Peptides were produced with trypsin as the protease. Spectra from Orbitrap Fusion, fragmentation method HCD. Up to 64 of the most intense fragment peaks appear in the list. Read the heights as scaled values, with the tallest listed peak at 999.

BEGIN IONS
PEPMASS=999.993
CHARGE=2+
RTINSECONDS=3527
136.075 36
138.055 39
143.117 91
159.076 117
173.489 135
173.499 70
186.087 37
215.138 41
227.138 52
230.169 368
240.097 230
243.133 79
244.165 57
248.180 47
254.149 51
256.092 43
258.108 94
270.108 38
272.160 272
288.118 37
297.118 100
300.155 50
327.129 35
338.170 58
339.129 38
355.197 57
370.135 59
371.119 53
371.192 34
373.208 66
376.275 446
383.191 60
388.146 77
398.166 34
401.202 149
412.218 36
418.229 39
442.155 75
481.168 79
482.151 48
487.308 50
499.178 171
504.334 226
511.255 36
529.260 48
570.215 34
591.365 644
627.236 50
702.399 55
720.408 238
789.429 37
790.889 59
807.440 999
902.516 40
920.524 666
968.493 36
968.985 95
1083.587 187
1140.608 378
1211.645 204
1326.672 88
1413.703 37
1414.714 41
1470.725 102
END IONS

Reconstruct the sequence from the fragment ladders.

With m/z 999.993 and charge 2+, the precursor has a neutral mass of 1997.971 Da.

y-ion ladder, read starting at the C-terminus, from H2O plus a proton (19.018):
y1 376.275: +357.257 = K(+229.16)
y2 504.334: +128.059 = Q
y3 591.365: +87.031 = S
y4 720.408: +129.043 = E
y5 807.440: +87.032 = S
y6 920.524: +113.084 = L/I
y7 1083.587: +163.063 = Y
y8 1140.608: +57.021 = G
y9 1211.645: +71.037 = A
y10 1326.672: +115.027 = D
y11 1413.703: +87.031 = S
y12 1470.725: +57.022 = G
Step from the final y ion to the whole peptide (MH+): 528.25 = a gap of unknown composition

Starting from a proton (1.007), the b series reads from the N-terminus:
b2 159.076: +158.069 = a gap, perhaps A + S, or G + T
b3 272.160: +113.084 = L/I
b4 401.202: +129.042 = E
b5 529.260: +128.058 = Q

These steps get as far as <gap 158.069>LEQGSDAGYLSESQK(+229.16), leaving the gaps open. Mass does not tell L from I, so L stands for either.

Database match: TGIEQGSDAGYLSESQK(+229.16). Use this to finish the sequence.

- TG: calculated 158.069, observed 158.069
Calculated mass 1997.974 Da; observed 1997.971 Da.

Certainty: confident, 99%
Marked peaks:
m/z 136.075: immonium Y
m/z 159.076: b2
m/z 186.087: internal-QG
m/z 215.138: internal-IE-CO
m/z 230.169: whole tag
m/z 240.097: internal-EQ-H2O
m/z 243.133: internal-IE
m/z 244.165: a3
m/z 254.149: b3-H2O
m/z 258.108: internal-EQ
m/z 272.160: b3
m/z 300.155: internal-GIE
m/z 371.192: internal-IEQ
m/z 373.208: a4
m/z 376.275: y1
m/z 383.191: b4-H2O
m/z 388.146: internal-QGSD
m/z 401.202: b4
m/z 487.308: y2-NH3
m/z 504.334: y2
m/z 511.255: b5-H2O
m/z 529.260: b5
m/z 591.365: y3
m/z 702.399: y4-H2O
m/z 720.408: y4
m/z 789.429: y5-H2O
m/z 790.889: y13-H2O 2+
m/z 807.440: y5
m/z 902.516: y6-H2O
m/z 920.524: y6
m/z 1083.587: y7
m/z 1140.608: y8
m/z 1211.645: y9
m/z 1326.672: y10
m/z 1413.703: y11
m/z 1414.714: y11 isotope
m/z 1470.725: y12